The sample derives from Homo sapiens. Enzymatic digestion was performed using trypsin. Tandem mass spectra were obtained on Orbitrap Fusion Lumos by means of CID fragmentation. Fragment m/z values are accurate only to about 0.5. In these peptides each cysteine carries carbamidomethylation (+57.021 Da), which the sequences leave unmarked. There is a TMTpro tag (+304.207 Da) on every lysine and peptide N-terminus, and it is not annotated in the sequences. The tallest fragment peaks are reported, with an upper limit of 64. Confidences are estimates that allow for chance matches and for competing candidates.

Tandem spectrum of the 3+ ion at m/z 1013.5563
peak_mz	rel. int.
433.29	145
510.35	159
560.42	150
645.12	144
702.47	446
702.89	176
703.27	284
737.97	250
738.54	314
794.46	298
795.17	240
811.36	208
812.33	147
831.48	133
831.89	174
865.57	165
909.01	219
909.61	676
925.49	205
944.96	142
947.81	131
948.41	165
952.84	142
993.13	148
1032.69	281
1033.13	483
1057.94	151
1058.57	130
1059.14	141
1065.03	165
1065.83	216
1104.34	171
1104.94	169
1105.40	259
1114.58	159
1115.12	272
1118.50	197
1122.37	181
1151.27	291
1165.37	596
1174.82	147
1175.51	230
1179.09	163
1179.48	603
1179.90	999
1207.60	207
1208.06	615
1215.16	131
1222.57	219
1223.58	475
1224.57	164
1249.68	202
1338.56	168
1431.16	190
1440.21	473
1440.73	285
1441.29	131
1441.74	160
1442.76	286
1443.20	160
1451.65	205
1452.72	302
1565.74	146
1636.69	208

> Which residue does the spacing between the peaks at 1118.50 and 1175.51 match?
Peak-to-peak difference 57.01; matches glycine (G), residue mass 57.02.

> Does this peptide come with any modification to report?
No, nothing to report.

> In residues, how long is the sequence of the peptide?
Its length is 22 residues.

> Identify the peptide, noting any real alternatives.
{"QKPGVGLDAINDANLLEACIYR": "near certain"}

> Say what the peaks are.
811.36: y6
1151.27: y9
1222.57: y10
1451.65: y12
865.57: b2
510.35: b4++
1118.50: b5
1175.51: b6
702.47: b8++
737.97: b9++
794.46: b10++
909.01: b12++
1057.94: b15++
1114.58: b16++
1179.48: b17++
433.29: b2++ or b1

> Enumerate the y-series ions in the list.
y6, y9, y10 and y12.